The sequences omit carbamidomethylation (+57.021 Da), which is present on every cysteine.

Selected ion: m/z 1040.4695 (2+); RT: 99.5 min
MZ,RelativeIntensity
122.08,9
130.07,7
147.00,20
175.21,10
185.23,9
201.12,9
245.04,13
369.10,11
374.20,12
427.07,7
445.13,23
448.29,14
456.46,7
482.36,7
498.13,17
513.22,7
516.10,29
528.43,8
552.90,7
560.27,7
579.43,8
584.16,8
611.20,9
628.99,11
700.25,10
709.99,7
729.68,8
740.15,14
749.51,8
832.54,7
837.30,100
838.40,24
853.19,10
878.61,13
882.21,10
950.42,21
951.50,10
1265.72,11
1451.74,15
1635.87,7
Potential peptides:
1) DEEAALADAEDIPYESSVR, confident
Molecular formula: C87H134N22O37; Precursor error: -1.7 ppm; Explained intensity: 67%; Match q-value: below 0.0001; Protein match: Serine/threonine-protein kinase SMG1 (Smg1, Q8BKX6); Residues: 3432-3450; Taxon: Mus musculus; Precursor neutral mass: 2078.924 Da; Order not shown by the fragments: D1-E2, A9-D11, Y14-E15, S16-V18
Matched peaks: y(1) 175.21, b(2) 245.04, b(3) 374.20, b(4)-H2O 427.07, b(4) 445.13, y(4) 448.29, b(5)-H2O 498.13, b(5) 516.10, y(5)-NH3 560.27, b(6)-H2O 611.20, b(6) 628.99, b(7) 700.25, y(6) 740.15, y(7) 837.30, y(7) iso1 838.40, y(8) 950.42, y(8) iso1 951.50, y(11) 1265.72, y(13) 1451.74, y(15) 1635.87

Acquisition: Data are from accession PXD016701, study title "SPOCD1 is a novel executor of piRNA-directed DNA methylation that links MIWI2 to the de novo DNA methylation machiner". The sample comes from Mus musculus. Experimental condition: material: foetal testis; time: embryonic day 16.5; genotype: wild type; treatment: benzonase; extract: anti-HA immunoprecipitation. Protease used: trypsin. The spectra come from Orbitrap Fusion Lumos, and fragmentation was by HCD. Fragment masses are of low resolution, good to about 0.5 m/z.